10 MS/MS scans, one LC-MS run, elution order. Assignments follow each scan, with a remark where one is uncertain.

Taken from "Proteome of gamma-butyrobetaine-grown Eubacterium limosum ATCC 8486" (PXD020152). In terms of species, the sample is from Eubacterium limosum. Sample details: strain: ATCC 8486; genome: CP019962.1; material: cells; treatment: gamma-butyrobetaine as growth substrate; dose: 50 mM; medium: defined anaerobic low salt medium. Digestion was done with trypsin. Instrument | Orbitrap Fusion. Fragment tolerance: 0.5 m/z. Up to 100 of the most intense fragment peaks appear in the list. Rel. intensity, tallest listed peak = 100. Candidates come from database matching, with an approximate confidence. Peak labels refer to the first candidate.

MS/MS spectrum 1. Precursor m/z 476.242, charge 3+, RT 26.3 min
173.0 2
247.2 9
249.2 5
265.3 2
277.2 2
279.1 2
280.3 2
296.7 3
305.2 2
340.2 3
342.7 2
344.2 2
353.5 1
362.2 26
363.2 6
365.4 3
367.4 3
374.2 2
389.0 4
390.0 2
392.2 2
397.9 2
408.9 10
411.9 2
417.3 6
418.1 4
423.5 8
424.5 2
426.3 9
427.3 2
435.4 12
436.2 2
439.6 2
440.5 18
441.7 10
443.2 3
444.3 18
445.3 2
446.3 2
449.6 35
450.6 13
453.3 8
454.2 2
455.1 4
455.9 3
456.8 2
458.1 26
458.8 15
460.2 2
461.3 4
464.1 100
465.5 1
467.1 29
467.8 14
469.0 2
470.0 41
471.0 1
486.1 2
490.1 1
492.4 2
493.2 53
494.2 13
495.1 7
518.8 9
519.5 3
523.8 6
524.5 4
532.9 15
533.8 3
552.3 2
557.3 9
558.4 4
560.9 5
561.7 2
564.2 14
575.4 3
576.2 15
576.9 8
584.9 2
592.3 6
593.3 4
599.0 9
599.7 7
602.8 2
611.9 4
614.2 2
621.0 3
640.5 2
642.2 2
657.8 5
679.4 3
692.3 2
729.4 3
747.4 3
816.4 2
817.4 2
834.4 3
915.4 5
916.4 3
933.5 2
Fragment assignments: {"y_3": 305.2, "y_4": 362.2, "y_5": 493.2, "y_5(2+)": 247.2, "y_6": 592.3, "y_7": 679.4, "y_7(2+)": 340.2, "y_8(2+)": 397.9, "y_9(2+)": 426.3, "y_12(2+)": 584.9, "b_7": 747.4, "b_8": 834.4, "b_9(2+)": 467.1, "b_10(2+)": 532.9, "b_12(2+)": 611.9, "b_4-H2O": 444.3, "b_5-H2O": 557.3, "b_8-H2O(2+)": 408.9, "precursor-H2O(3+)": 470.0, "y_4+i": 363.2, "b_4-H2O+i": 445.3, "y_5+i": 494.2, "b_5-H2O+i": 558.4}
Shortlist:
- EKGFLGDSVMGTGK as its M+1 isotope: very strong, 99%

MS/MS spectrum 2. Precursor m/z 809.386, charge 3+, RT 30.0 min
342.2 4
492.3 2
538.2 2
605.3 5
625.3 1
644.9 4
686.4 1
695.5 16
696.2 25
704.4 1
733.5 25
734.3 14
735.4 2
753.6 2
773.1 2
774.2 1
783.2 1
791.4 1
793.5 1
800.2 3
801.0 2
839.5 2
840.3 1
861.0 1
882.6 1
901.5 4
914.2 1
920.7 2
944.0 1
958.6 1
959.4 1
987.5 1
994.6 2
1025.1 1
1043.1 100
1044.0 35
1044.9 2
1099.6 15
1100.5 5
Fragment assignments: {"y_14(2+)": 773.1, "y_16(2+)": 901.5, "y_18(2+)": 994.6, "y_19(2+)": 1043.1, "y_20(2+)": 1099.6, "y_20(3+)": 733.5, "b_3": 342.2, "b_5-H2O": 492.3}
Shortlist:
- VEIPADWAN[Deamidated]AQDEAVEAKDEPK: very weak, 35%
- VEIPADWANAQ[Deamidated]DEAVEAKDEPK: very weak, 15%
- other: weak, 50%

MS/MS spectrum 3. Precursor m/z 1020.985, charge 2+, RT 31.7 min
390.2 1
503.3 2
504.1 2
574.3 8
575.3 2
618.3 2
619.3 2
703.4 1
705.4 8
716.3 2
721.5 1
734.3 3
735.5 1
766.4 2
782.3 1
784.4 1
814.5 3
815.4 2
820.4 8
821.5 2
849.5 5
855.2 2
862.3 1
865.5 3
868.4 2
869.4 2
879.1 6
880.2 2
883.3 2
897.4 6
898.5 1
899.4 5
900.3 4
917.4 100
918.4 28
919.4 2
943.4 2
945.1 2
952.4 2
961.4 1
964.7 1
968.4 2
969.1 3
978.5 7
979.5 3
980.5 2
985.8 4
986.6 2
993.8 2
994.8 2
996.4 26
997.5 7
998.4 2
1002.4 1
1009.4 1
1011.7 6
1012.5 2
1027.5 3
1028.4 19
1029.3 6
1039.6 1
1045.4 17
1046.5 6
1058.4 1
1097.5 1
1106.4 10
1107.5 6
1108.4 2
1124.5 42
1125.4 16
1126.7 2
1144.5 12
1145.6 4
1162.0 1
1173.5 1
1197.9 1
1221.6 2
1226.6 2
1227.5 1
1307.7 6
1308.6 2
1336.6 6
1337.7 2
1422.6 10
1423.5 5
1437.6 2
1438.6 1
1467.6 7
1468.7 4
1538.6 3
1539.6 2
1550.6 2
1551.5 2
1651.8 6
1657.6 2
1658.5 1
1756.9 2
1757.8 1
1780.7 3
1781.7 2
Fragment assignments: {"y_3": 390.2, "y_4": 503.3, "y_5": 574.3, "y_6": 705.4, "y_7": 820.4, "y_8": 917.4, "y_9": 1045.4, "y_10": 1144.5, "y_11": 1307.7, "y_12": 1422.6, "y_13": 1550.6, "y_14(2+)": 849.5, "b_5": 619.3, "b_6": 734.3, "b_7": 897.4, "b_8": 996.4, "b_9": 1124.5, "b_10": 1221.6, "b_11": 1336.6, "b_12": 1467.6, "b_13": 1538.6, "b_14": 1651.8, "b_15": 1780.7, "y_8-H2O": 899.4, "y_9-H2O": 1027.5, "y_9-NH3": 1028.4, "b_8-H2O": 978.5, "b_9-H2O": 1106.4, "y_5+i": 575.3, "y_7+i": 821.5, "b_7+i": 898.5, "y_8+i": 918.4, "b_8+i": 997.5, "y_9-NH3+i": 1029.3, "y_9+i": 1046.5, "b_9+i": 1125.4, "y_10+i": 1145.6, "b_11+i": 1337.7, "y_12+i": 1423.5, "b_12+i": 1468.7, "b_13+i": 1539.6, "y_13+i": 1551.5, "b_15+i": 1781.7}
Shortlist:
- ITEFQDYVQPN[Deamidated]MALENK: very strong, 99%

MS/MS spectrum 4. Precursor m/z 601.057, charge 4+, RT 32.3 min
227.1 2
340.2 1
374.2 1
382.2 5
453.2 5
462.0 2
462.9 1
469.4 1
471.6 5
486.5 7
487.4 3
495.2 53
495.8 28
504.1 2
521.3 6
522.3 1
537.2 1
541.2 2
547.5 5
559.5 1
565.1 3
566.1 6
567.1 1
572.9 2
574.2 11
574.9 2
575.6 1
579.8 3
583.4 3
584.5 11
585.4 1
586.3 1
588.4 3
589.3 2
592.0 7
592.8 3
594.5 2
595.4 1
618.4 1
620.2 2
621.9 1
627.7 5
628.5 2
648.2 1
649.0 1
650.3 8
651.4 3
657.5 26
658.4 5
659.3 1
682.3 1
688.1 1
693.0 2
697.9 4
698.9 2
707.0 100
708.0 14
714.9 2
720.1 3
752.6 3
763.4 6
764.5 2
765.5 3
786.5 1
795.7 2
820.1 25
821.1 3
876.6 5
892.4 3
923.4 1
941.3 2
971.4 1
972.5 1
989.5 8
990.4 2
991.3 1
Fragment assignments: {"y_4": 521.3, "y_5": 650.3, "y_6": 763.4, "y_6(2+)": 382.2, "y_7": 892.4, "y_8": 989.5, "y_8(2+)": 495.2, "b_5": 584.5, "b_11(2+)": 657.5, "b_12(2+)": 707.0, "b_14(2+)": 820.1, "b_15(2+)": 876.6, "b_4-H2O": 453.2, "y_4+i": 522.3, "b_5+i": 585.4, "y_5+i": 651.4, "y_6+i": 764.5, "y_8+i": 990.4}
Shortlist:
- NKDIITN[Deamidated]HFDNVPELEFNLK: moderate, 65%
- NKDIITNHFDN[Deamidated]VPELEFNLK: very weak, 15%
- N[Deamidated]KDIITNHFDNVPELEFNLK: very weak, 15%

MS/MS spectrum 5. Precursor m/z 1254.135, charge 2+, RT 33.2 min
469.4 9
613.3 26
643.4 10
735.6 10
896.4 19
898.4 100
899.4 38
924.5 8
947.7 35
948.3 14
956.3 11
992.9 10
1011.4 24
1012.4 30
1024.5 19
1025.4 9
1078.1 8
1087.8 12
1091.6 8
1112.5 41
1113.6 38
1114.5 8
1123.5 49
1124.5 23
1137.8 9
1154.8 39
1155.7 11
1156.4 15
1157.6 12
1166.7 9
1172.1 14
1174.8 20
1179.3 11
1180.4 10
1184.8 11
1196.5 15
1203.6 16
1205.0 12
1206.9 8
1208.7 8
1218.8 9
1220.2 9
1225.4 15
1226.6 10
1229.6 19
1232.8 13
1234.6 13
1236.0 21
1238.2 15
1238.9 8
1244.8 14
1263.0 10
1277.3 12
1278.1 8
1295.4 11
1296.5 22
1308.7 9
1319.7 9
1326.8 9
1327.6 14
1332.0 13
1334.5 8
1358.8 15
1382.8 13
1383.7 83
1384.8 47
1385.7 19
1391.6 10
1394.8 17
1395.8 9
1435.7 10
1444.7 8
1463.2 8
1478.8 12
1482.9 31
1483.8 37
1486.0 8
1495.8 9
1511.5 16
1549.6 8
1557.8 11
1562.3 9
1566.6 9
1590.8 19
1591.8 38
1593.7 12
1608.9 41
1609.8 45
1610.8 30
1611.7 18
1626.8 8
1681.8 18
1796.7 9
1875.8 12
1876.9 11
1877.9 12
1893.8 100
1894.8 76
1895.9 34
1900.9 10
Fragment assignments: {"y_8": 898.4, "y_9": 1011.4, "y_10": 1112.5, "y_12": 1326.8, "y_13": 1383.7, "y_14": 1482.9, "y_15": 1610.8, "y_16": 1681.8, "y_18": 1893.8, "y_18(2+)": 947.7, "y_22(2+)": 1154.8, "b_6": 613.3, "b_9": 896.4, "b_10": 1024.5, "b_11": 1123.5, "b_14": 1394.8, "b_15": 1495.8, "b_16": 1608.9, "b_18": 1900.9, "y_12-H2O": 1308.7, "b_15-NH3": 1478.8, "b_16-H2O": 1590.8, "precursor-H2O(2+)": 1244.8, "y_8+i": 899.4, "b_10+i": 1025.4, "b_11+i": 1124.5, "y_13+i": 1384.8, "b_14+i": 1395.8, "b_16+i": 1609.8, "y_15+i": 1611.7, "y_18+i": 1894.8}
Shortlist:
- VVGDIEPDAQVGTLTIYEGTDSVK as its M+1 isotope: very strong, 99%

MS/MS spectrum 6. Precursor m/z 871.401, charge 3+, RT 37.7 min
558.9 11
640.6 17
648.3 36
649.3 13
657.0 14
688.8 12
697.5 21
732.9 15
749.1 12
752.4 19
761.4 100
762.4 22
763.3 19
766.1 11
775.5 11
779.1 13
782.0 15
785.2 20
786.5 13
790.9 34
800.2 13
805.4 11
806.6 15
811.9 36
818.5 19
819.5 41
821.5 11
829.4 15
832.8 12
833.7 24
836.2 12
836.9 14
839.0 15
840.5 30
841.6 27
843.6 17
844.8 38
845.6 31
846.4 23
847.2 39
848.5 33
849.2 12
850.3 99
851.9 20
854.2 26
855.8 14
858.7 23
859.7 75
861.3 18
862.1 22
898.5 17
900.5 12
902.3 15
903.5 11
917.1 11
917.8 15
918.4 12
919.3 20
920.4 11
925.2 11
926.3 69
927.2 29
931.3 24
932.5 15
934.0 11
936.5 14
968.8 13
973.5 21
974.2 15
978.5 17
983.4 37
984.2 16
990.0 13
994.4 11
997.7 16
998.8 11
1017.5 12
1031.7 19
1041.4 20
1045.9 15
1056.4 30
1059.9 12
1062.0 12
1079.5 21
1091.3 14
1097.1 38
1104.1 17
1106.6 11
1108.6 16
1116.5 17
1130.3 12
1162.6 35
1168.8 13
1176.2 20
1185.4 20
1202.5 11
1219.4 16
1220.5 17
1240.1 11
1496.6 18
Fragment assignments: {"y_5": 648.3, "y_10": 1116.5, "y_12(2+)": 697.5, "y_13(2+)": 732.9, "y_15(2+)": 811.9, "y_16(2+)": 847.2, "b_8": 919.3, "b_10": 1091.3, "b_14": 1496.6, "b_14(2+)": 749.1, "b_18(2+)": 926.3, "b_19(2+)": 983.4, "b_21(2+)": 1097.1, "b_22(2+)": 1162.6, "b_8-NH3": 902.3, "y_6 or y_14(2+)": 761.4, "b_12 or b_23(2+)": 1219.4, "y_5+i": 649.3, "b_8-NH3+i": 903.5, "b_8+i": 920.4}
Shortlist:
- ENPN[Deamidated]GYGWATGANYGQGIIDIMNR: moderate, 70%
- EN[Deamidated]PNGYGWATGANYGQGIIDIMNR: very weak, 10%
- other: very weak, 20%

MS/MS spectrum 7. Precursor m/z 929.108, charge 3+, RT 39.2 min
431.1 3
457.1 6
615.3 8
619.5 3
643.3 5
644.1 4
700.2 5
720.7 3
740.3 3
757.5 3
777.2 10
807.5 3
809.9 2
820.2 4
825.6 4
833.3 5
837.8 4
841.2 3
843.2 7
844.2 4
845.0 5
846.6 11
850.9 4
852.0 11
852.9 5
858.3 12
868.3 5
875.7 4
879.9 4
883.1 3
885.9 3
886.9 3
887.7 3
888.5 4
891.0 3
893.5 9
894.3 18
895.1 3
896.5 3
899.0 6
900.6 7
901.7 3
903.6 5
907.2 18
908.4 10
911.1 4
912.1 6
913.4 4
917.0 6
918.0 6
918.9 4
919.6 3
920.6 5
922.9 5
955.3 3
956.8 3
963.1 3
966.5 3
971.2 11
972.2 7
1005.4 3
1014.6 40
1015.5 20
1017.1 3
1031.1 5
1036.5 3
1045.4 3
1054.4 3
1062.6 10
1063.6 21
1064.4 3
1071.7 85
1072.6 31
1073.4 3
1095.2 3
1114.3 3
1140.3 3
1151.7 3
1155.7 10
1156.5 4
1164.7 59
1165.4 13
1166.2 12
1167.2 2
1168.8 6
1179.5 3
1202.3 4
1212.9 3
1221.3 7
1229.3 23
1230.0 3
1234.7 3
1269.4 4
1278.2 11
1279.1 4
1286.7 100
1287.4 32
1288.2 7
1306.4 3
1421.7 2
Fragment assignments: {"y_8": 966.5, "y_13": 1421.7, "y_16(2+)": 907.2, "y_17(2+)": 971.2, "y_18(2+)": 1014.6, "y_19(2+)": 1071.7, "y_20(2+)": 1164.7, "y_21(2+)": 1229.3, "y_22(2+)": 1286.7, "y_22(3+)": 858.3, "b_4": 457.1, "b_5": 643.3, "b_6": 757.5, "y_19-H2O(2+)": 1062.6, "y_20-H2O(2+)": 1155.7, "a_5": 615.3}
Shortlist:
- VIDEWNSQEFDAIAAEVSENFKDK as its M+1 isotope: very strong, 99%

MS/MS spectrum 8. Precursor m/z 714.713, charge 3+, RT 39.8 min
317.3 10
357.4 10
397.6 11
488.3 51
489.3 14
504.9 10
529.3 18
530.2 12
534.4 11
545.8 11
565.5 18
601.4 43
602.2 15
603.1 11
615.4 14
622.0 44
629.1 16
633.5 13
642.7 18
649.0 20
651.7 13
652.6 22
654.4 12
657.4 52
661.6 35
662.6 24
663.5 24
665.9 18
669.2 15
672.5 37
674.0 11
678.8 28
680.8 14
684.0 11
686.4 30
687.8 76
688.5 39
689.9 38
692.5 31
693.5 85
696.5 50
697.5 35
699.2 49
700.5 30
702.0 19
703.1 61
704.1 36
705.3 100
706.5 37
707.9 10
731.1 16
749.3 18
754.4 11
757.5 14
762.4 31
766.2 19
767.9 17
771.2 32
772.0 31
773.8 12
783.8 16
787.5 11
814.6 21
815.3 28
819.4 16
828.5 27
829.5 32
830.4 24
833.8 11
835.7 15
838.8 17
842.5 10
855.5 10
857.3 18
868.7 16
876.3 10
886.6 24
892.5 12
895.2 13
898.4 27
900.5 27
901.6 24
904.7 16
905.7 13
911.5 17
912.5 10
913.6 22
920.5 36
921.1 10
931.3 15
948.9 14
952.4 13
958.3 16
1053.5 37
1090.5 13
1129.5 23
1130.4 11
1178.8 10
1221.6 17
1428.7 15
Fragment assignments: {"y_5": 488.3, "y_6": 601.4, "y_8": 829.5, "y_9": 900.5, "y_13(2+)": 629.1, "y_14(2+)": 693.5, "y_19(2+)": 958.3, "b_6": 686.4, "b_7": 757.5, "b_8": 886.6, "b_11": 1129.5, "b_11(2+)": 565.5, "b_12(2+)": 622.0, "b_13(2+)": 657.4, "b_14": 1428.7, "b_15(2+)": 771.2, "b_18(2+)": 920.5, "y_7-H2O": 696.5, "b_15-H2O(2+)": 762.4, "y_5+i": 489.3, "y_6+i": 602.2, "b_11+i": 1130.4}
Shortlist:
- QVLTMLAEN[Deamidated]GALADLLNAGAR: strong, 90%

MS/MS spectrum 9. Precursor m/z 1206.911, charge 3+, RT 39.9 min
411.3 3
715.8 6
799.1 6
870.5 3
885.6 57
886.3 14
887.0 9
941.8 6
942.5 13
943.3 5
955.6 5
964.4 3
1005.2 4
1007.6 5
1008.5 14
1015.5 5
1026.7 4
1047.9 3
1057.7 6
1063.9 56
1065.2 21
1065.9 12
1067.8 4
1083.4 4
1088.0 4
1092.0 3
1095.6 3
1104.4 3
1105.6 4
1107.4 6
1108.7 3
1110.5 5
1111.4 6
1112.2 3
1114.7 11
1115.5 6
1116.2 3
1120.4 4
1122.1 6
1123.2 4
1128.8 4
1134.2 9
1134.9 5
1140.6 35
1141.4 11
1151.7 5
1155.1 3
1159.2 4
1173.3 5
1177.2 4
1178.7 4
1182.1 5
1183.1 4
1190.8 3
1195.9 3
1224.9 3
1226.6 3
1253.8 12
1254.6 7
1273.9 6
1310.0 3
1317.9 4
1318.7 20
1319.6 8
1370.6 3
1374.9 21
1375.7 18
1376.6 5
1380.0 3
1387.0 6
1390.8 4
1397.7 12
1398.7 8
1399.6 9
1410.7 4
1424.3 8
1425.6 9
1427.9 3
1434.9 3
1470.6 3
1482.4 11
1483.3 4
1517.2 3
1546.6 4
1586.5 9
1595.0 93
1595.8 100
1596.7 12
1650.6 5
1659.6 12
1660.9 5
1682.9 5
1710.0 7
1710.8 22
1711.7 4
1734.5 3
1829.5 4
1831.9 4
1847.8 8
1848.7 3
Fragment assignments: {"y_15(2+)": 885.6, "y_17(2+)": 1007.6, "y_18(2+)": 1065.2, "y_19(2+)": 1114.7, "y_21(2+)": 1253.8, "y_23(2+)": 1374.9, "y_24(2+)": 1424.3, "y_27(2+)": 1595.0, "y_27(3+)": 1063.9, "y_28(2+)": 1659.6, "y_29(2+)": 1710.0, "y_29(3+)": 1140.6, "b_10": 1111.4, "b_11": 1226.6, "b_16": 1847.8, "b_4-H2O": 411.3, "b_16+i": 1848.7}
Shortlist:
- VVTEPEDVLEDYVDMLPQDTESFHNPISLER as its M+2 isotope: very strong, 98%

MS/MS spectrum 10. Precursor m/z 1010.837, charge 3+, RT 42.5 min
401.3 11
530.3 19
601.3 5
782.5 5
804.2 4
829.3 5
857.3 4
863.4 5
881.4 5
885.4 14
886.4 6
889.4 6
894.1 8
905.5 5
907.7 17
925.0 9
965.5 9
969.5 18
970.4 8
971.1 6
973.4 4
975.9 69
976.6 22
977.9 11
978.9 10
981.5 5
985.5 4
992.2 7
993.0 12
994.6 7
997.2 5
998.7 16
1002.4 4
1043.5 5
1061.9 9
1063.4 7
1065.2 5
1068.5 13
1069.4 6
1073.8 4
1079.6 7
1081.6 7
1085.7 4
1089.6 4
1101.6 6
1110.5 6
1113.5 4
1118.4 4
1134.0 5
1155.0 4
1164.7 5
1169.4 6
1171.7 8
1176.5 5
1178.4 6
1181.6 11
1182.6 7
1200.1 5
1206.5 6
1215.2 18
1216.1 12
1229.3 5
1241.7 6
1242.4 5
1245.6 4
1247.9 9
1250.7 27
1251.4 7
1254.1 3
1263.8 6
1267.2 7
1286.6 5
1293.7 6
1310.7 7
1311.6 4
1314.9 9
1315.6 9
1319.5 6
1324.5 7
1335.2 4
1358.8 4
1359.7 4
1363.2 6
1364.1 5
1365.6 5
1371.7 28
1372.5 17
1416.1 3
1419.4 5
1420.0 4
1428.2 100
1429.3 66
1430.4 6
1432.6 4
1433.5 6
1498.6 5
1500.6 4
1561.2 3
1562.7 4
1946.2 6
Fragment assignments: {"y_3": 401.3, "y_4": 530.3, "y_5": 601.3, "y_8": 885.4, "y_10": 1085.7, "y_17(2+)": 925.0, "y_18(2+)": 981.5, "y_24(2+)": 1267.2, "b_10": 969.5, "b_11": 1068.5, "b_12": 1181.6, "b_13": 1310.7, "b_22(2+)": 1101.6, "b_24(2+)": 1215.2, "b_25(2+)": 1250.7, "b_26(2+)": 1315.6, "b_27(2+)": 1371.7, "b_28(2+)": 1428.2, "b_9-NH3": 881.4, "b_13-NH3": 1293.7, "y_8+i": 886.4, "b_10+i": 970.4, "b_11+i": 1069.4, "b_12+i": 1182.6, "b_13+i": 1311.6}
Shortlist:
- VNVAITNGEAVIEGMADMEEAGNLAELIR as its M+1 isotope: strong, 90%